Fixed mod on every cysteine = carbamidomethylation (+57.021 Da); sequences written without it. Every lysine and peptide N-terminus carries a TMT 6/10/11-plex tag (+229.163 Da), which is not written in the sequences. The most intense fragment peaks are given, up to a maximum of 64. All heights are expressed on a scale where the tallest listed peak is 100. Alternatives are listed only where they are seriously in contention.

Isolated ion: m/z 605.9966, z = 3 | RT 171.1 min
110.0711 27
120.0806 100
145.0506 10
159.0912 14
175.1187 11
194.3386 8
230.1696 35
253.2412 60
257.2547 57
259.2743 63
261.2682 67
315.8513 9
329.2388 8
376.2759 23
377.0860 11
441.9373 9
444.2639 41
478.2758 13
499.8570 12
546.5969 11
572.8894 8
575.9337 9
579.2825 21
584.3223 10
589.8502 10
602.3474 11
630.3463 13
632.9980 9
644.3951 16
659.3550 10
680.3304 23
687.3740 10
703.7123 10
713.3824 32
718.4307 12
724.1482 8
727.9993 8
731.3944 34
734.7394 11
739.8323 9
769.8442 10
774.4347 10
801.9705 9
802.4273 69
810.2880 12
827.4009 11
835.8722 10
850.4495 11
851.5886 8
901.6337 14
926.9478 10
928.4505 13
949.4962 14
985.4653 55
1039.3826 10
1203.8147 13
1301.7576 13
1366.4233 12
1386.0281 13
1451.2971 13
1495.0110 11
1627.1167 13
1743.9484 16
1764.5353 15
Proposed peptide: MSMTFTGILNDK
Posterior probability: 0.99
Close rivals: none found
Formula: C74[13C]8H136N16[15N]2O23S2; Matched intensity: 23%; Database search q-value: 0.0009; Protein: Aminopeptidase (MGAL_10B019629, A0A8B6D196); Position in protein: 171-182; Precursor neutral mass: 1814.968 Da
Explained peaks:
- 376.2759: y1+
- 718.4307: y4+
- 579.2825: b3+
- 680.3304: b4+
- 827.4009: b5+
- 928.4505: b6+
- 985.4653: b7+
- 120.0806: Imm-F
- 230.1696: tag ion

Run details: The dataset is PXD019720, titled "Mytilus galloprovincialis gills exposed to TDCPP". Derived from Mytilus galloprovincialis. Sample details: run type: fraction series; material: gills; mixed conditions: control, solvent control (acetone) and TDCPP 10 µg/L at 7 and 28 days; extract: high pH reversed-phase peptide fraction; fraction: fraction 7. Peptides were generated by digestion with trypsin. Acquisition was done on LTQ Orbitrap Elite.